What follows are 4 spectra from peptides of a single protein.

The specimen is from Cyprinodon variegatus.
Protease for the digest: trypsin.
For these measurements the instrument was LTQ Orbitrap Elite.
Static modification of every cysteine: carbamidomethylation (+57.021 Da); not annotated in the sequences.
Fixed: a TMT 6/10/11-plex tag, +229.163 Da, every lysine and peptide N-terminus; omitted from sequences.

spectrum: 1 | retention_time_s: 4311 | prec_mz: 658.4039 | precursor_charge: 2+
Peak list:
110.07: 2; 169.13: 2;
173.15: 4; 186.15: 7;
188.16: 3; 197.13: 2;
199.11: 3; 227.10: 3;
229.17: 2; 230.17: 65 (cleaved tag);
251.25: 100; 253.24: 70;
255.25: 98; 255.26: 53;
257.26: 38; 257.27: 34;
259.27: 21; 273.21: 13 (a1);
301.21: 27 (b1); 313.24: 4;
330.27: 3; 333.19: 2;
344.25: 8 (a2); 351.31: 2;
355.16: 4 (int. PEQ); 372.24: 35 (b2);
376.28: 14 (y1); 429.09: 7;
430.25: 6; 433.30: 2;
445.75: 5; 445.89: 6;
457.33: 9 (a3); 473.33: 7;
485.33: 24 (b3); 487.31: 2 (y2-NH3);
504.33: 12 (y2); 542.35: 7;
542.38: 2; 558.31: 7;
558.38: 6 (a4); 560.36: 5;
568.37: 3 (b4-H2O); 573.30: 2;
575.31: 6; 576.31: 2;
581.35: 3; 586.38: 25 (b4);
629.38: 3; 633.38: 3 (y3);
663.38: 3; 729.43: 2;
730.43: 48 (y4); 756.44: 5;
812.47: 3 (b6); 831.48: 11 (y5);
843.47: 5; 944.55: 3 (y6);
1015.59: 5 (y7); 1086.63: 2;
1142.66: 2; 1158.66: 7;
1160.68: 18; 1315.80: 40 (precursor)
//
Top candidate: AALTPEQK
Match confidence: 0.99

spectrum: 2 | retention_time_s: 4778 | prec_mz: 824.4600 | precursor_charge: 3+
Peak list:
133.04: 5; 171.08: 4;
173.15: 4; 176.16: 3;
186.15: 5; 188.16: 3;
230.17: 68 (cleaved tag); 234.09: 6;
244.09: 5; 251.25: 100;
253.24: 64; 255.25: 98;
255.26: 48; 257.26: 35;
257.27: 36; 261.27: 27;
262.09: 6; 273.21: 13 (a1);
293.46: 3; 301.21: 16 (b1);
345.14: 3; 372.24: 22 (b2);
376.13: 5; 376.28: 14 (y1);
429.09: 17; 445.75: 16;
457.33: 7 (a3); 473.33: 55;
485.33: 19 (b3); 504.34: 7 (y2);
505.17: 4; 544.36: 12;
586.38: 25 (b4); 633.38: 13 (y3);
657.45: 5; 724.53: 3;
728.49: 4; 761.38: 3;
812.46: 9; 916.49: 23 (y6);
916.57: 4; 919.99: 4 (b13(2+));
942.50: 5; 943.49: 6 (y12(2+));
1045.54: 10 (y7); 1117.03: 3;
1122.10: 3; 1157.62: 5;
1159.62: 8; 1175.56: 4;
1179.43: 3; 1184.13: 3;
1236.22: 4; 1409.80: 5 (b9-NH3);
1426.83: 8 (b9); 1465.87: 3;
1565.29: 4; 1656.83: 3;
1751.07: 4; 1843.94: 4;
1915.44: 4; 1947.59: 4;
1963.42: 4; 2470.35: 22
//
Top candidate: AALTPEQKEEPADEQK
Match confidence: 0.99

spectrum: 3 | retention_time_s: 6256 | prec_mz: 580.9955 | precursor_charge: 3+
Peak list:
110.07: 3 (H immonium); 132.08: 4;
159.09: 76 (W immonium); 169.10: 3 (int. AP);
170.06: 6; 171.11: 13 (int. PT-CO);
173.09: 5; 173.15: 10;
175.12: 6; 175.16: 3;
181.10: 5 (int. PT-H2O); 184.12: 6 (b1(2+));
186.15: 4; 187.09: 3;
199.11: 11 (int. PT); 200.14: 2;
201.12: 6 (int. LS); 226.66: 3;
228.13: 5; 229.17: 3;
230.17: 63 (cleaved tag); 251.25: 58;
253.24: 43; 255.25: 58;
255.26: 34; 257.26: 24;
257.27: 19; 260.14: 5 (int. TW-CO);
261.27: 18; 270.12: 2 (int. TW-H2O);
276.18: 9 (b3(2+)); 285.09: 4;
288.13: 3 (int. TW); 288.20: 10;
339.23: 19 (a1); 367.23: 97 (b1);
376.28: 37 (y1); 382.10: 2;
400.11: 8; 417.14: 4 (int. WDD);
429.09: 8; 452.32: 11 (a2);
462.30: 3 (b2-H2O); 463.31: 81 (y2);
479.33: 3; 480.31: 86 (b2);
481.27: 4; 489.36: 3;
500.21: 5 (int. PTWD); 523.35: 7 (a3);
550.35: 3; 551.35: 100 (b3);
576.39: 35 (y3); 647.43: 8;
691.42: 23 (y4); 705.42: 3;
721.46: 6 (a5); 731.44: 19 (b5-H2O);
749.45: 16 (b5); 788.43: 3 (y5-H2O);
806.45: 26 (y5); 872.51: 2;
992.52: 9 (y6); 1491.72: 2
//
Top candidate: HLAPTWDDLSK
Match confidence: 0.99

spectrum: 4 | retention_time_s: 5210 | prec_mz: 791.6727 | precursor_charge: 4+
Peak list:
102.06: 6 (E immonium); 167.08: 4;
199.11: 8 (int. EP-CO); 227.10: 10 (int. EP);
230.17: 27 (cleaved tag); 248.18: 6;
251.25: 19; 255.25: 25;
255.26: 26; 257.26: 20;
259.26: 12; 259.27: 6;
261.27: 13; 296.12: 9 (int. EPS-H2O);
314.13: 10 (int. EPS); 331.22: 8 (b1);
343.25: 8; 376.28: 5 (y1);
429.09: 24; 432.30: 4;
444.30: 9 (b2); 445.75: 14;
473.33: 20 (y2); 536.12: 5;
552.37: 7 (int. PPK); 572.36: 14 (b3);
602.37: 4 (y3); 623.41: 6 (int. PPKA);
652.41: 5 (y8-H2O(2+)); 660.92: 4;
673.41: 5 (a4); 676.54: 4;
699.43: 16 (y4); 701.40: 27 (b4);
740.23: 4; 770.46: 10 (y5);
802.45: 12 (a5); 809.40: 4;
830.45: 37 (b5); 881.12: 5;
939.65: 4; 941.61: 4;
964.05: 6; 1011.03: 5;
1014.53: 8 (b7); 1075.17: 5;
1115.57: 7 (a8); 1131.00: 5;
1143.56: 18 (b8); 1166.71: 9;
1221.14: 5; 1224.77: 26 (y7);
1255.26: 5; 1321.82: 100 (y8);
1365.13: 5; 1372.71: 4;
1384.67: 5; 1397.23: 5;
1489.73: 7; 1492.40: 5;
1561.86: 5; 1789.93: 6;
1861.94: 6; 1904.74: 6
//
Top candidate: TLQEEPSEPESEQEPPKAPEPK
Match confidence: 0.99

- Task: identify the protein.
  Thioredoxin domain-containing protein 5 (A0A3Q2FDT6).

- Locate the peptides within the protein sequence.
  TLQEEPSEPESEQEPPKAPEPK (142-163), AALTPEQK (271-278), AALTPEQKEEPADEQK (271-286), HLAPTWDDLSK (334-344).

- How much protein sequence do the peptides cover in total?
  Out of 411 residues, 49; that is 12%.